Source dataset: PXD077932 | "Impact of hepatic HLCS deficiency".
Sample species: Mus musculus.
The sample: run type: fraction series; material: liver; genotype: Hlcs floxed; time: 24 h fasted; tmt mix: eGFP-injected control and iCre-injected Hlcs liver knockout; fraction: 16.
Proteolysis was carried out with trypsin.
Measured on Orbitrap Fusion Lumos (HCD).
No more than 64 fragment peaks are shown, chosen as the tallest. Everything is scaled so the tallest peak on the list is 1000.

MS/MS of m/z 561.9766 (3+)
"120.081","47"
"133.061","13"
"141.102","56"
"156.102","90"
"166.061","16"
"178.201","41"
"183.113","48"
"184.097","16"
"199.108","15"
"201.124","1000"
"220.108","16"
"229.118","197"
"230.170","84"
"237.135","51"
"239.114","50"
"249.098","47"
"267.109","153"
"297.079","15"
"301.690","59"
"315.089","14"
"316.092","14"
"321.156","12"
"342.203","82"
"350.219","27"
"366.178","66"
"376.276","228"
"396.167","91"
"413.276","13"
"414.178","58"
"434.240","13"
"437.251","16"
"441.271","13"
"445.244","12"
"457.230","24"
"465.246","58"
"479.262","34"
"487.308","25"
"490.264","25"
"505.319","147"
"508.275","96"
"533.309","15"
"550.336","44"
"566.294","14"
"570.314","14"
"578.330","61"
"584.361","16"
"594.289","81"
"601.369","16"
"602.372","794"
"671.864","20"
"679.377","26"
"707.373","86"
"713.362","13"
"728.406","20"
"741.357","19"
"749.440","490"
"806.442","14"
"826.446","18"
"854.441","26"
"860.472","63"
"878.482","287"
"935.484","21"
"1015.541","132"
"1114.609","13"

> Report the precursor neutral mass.
Mass (neutral) 1682.908 Da, computed as (m/z − 1.00728) × 3.

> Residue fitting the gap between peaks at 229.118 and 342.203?
The residue mass of leucine or isoleucine (L/I) is 113.084, which matches the gap of 113.085.

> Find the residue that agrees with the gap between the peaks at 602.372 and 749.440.
Here the gap is 147.068, a match for phenylalanine (F) with its residue mass of 147.068.

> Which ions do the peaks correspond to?
120.081 (immonium F), 201.124 (a2), 229.118 (b2), 230.170 (whole tag), 237.135 (int VH), 239.114 (int HE-CO), 249.098 (int HE-H2O), 267.109 (int HE), 301.690 (y3²⁺), 342.203 (b3), 350.219 (int LVH), 366.178 (int VHE), 376.276 (y1), 396.167 (int HEF-H2O), 414.178 (int HEF), 441.271 (int LDLV), 457.230 (b4), 465.246 (int DLVH), 479.262 (int LVHE), 487.308 (y2-H2O), 505.319 (y2), 508.275 (y6²⁺), 570.314 (b5), 584.361 (y3-H2O), 602.372 (y3), 671.864 (y9²⁺), 728.406 (y10²⁺), 749.440 (y4), 806.442 (b7), 860.472 (y5-H2O), 878.482 (y5), 935.484 (b8), 1015.541 (y6), 1114.609 (y7)

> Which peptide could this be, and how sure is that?
DILDLVHEFPEK(+229.16)
Estimated probability: 0.99

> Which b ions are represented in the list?
b2, b3, b4, b5, b7 and b8.

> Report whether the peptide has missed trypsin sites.
Zero.

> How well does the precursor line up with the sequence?
Error -0.2 ppm vs. calculated m/z 561.9767.

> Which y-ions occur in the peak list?
y1, y2, y3, y4, y5, y6, y7, y9 and y10.